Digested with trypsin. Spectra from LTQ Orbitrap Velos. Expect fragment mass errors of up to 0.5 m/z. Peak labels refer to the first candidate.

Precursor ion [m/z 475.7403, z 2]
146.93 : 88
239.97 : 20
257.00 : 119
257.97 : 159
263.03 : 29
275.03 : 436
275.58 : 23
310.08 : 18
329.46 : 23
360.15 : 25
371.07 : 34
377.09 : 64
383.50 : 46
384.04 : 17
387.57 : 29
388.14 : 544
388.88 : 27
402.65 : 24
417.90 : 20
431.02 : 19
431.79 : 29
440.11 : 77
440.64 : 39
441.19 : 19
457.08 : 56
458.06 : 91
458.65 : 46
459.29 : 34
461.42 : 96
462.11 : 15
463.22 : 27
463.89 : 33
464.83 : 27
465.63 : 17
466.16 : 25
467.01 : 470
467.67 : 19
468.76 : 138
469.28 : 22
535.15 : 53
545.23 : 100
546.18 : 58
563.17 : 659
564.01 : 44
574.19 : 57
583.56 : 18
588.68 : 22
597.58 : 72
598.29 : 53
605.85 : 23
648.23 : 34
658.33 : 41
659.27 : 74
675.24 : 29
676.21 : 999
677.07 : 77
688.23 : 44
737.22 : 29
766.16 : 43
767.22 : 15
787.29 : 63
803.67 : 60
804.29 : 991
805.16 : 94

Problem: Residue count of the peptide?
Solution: The peptide is 8 residues long.

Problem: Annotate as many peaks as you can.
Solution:
146.93	y1
257.00	y2-H2O
257.97	y2-NH3
275.03	y2
377.09	b4
388.14	y3
440.11	y7++
467.01	precursor-H2O++
535.15	a5
545.23	b5-H2O
563.17	b5
564.01	b5 M+1
574.19	y4
648.23	a6
676.21	b6
677.07	b6 M+1
787.29	b7-NH3
804.29	b7
805.16	b7 M+1

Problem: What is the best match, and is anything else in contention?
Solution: AMSSWLQK
Probability correct: 95%

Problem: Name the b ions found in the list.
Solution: b4, b5, b6 and b7.

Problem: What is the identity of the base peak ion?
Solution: m/z 676.21 corresponds to b6, i.e. the first 6 residues (AMSSWL), charge 1+.

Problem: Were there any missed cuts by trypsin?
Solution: No.